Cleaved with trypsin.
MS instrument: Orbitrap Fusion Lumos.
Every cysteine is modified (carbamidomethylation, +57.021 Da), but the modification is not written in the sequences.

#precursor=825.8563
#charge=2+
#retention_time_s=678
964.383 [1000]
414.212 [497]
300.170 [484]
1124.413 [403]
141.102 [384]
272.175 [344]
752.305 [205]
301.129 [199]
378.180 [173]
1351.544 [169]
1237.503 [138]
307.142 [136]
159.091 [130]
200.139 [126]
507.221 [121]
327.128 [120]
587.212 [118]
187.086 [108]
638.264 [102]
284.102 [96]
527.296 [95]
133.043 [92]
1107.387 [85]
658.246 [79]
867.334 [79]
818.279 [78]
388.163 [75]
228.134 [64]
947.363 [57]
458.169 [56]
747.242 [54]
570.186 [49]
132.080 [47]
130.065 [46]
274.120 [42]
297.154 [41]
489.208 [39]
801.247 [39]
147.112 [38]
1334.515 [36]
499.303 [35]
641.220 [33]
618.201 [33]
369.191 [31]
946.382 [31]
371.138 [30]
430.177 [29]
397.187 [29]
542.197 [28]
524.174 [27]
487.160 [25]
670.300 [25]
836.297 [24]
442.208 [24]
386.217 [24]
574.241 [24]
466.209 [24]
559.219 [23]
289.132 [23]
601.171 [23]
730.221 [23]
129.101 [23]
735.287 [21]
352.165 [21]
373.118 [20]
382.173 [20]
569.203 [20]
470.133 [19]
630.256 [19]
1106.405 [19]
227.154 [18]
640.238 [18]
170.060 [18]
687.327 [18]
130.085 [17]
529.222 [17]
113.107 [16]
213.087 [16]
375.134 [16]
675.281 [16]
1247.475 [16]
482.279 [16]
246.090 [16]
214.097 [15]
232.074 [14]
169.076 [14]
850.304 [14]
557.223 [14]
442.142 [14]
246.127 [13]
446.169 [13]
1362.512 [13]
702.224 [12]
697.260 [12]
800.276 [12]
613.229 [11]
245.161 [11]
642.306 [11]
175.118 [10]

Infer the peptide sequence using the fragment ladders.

Precursor m/z 825.8563, charge 2+, neutral mass 1649.698 Da.

Reading from the C-terminal end, the y series starts at water plus a proton (19.018):
y1 147.112: +128.094 = K
y2 307.142: +160.030 = C(+57.02)
y3 378.180: +71.038 = A
y4 507.221: +129.041 = E
y5 638.264: +131.043 = M
y6 752.305: +114.041 = N
y7 867.334: +115.029 = D
y8 964.383: +97.049 = P
y9 1124.413: +160.030 = C(+57.02)
y10 1237.503: +113.090 = L/I
y11 1351.544: +114.041 = N
What remains between the final y ion and the whole peptide (MH+)? 299.16 = a gap that may be L/I + W (this step gives no order)

b ladder (N-terminus first), start = proton (1.007):
b2 300.170: +299.163 = a gap that may be L/I + W (this step gives no order)
b3 414.212: +114.042 = N
b4 527.296: +113.084 = L/I
b5 687.327: +160.031 = C(+57.02)

Combined: {299.163}NLCPDNMEACK. These steps give only the mass of each gap. Each L may be isoleucine.

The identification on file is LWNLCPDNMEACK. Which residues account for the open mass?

299.163 = LW (calculated 299.163)
Calculated mass 1649.700 Da; observed 1649.698 Da.

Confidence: very strong, 99%
Peak labels:
| m/z | ion |
|---|---|
| 147.112 | y1 |
| 307.142 | y2 |
| 378.180 | y3 |
| 507.221 | y4 |
| 638.264 | y5 |
| 752.305 | y6 |
| 867.334 | y7 |
| 964.383 | y8 |
| 1124.413 | y9 |
| 1237.503 | y10 |
| 1351.544 | y11 |
| 300.170 | b2 |
| 414.212 | b3 |
| 527.296 | b4 |
| 687.327 | b5 |
| 129.101 | y1-18 |
| 130.085 | y1-17 |
| 289.132 | y2-18 |
| 489.208 | y4-18 |
| 850.304 | y7-17 |
| 946.382 | y8-18 |
| 947.363 | y8-17 |
| 1106.405 | y9-18 |
| 1107.387 | y9-17 |
| 1334.515 | y11-17 |
| 397.187 | b3-17 |
| 670.300 | b5-17 |
| 272.175 | a2 |
| 386.217 | a3 |
| 499.303 | a4 |
| 200.139 | internal NL-28 |
| 213.087 | internal PD |
| 228.134 | internal NL |
| 232.074 | internal AC |
| 246.090 | internal NM |
| 246.127 | internal LC-28 |
| 274.120 | internal LC |
| 301.129 | internal WN |
| 327.128 | internal PDN |
| 373.118 | internal CPD |
| 375.134 | internal NME |
| 388.163 | internal NLC |
| 446.169 | internal NMEA |
| 458.169 | internal PDNM |
| 487.160 | internal CPDN |
| 574.241 | internal WNLC |
| 587.212 | internal PDNME |
| 658.246 | internal PDNMEA |
| 133.043 | immonium C(cam) |
| 159.091 | immonium W |